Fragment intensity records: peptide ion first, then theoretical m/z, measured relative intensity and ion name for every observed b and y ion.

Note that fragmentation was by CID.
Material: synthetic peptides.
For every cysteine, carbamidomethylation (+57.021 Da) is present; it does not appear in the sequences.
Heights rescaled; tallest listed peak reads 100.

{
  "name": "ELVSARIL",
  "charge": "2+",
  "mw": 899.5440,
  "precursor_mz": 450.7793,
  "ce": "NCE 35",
  "mz": [132.10, 243.13, 245.19, 329.72, 342.20, 385.23, 386.26, 401.29, 429.23, 472.32, 559.36, 656.37, 658.42, 769.46],
  "abundance": [4, 18, 9, 33, 13, 22, 4, 48, 3, 29, 100, 2, 29, 7],
  "ann": ["y1", "b2", "y2", "y6++", "b3", "b7++", "y7++", "y3", "b4", "y4", "y5", "b6", "y6", "b7"]
}

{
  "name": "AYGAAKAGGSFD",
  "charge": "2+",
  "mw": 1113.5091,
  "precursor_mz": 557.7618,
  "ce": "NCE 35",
  "mz": [235.11, 281.11, 292.13, 363.17, 368.15, 425.17, 434.20, 440.71, 482.19, 491.24, 522.24, 633.34, 681.32, 690.36, 747.38, 752.36, 823.39, 834.41, 880.42, 981.48],
  "abundance": [19, 6, 16, 15, 1, 5, 16, 8, 33, 28, 13, 6, 25, 8, 5, 49, 11, 10, 100, 2],
  "ann": ["b2", "y2", "b3", "b4", "y3", "y4", "b5", "y10++", "y5", "b11++", "y11++", "b7", "y7", "b8", "b9", "y8", "y9", "b10", "y10", "b11"]
}

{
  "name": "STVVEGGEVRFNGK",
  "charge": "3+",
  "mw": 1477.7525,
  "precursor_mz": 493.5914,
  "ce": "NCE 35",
  "mz": [189.09, 288.16, 360.71, 387.22, 453.74, 465.25, 482.25, 516.27, 546.78, 596.31, 630.31, 638.32, 645.84, 666.83, 759.35],
  "abundance": [7, 5, 5, 5, 2, 2, 22, 2, 22, 78, 1, 4, 100, 2, 1],
  "ann": ["b2", "b3", "y6++", "b4", "y8++", "y4", "y9++", "b5", "y10++", "y11++", "b7", "b12++", "y12++", "b13++", "b8"]
}

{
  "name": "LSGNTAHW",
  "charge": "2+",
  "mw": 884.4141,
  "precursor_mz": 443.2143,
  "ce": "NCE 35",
  "mz": [201.12, 205.10, 258.14, 314.65, 341.17, 342.16, 343.16, 372.19, 386.67, 413.19, 473.24, 514.24, 544.27, 628.28, 681.33, 685.31, 772.34],
  "abundance": [37, 11, 1, 1, 2, 8, 2, 9, 7, 14, 2, 11, 2, 7, 14, 100, 39],
  "ann": ["b2", "y1", "b3", "y5++", "b7++", "y2", "y6++", "b4", "y7++", "y3", "b5", "y4", "b6", "y5", "b7", "y6", "y7"]
}

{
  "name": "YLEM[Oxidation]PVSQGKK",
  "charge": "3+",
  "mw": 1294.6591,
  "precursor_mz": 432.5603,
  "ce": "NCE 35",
  "mz": [147.11, 274.16, 277.15, 332.23, 372.22, 406.20, 445.74, 460.29, 510.26, 547.32, 553.23, 566.81, 650.29, 743.44],
  "abundance": [2, 2, 24, 2, 7, 4, 13, 2, 100, 23, 5, 43, 2, 8],
  "ann": ["y1", "y5++", "b2", "y3", "y7++", "b3", "y8++", "y4", "y9++", "y5", "b4", "y10++", "b5", "y7"]
}

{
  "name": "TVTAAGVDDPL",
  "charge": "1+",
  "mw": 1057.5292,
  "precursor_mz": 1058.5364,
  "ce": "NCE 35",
  "mz": [444.25, 501.27, 600.34, 615.30, 686.34, 715.36, 757.37, 830.39, 858.42, 927.44, 957.49],
  "abundance": [8, 3, 24, 15, 13, 13, 12, 100, 22, 3, 1],
  "ann": ["b5", "b6", "b7", "y6", "y7", "b8", "y8", "b9", "y9", "b10", "y10"]
}

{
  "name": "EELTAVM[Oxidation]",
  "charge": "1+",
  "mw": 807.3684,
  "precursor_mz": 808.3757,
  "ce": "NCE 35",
  "mz": [259.09, 265.12, 336.16, 372.18, 437.21, 473.22, 544.26, 550.29, 643.33],
  "abundance": [3, 16, 15, 5, 35, 3, 32, 12, 100],
  "ann": ["b2", "y2", "y3", "b3", "y4", "b4", "b5", "y5", "b6"]
}

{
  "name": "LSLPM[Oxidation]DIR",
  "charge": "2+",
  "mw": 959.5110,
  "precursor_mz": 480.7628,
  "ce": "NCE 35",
  "mz": [175.12, 201.12, 288.20, 314.21, 324.16, 380.70, 403.23, 411.26, 424.22, 550.27, 647.32, 673.32, 760.40, 786.41, 847.43],
  "abundance": [3, 5, 40, 4, 27, 57, 2, 2, 5, 1, 100, 30, 14, 2, 5],
  "ann": ["y1", "b2", "y2", "b3", "y5++", "y6++", "y3", "b4", "y7++", "y4", "y5", "b6", "y6", "b7", "y7"]
}

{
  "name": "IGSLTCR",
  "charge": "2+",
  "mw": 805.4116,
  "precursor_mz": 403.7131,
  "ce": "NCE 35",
  "mz": [171.11, 175.12, 258.14, 318.66, 335.15, 347.17, 371.23, 436.20, 472.28, 549.28, 636.31, 693.33],
  "abundance": [30, 3, 17, 13, 12, 3, 16, 78, 3, 29, 100, 78],
  "ann": ["b2", "y1", "b3", "y5++", "y2", "y6++", "b4", "y3", "b5", "y4", "y5", "y6"]
}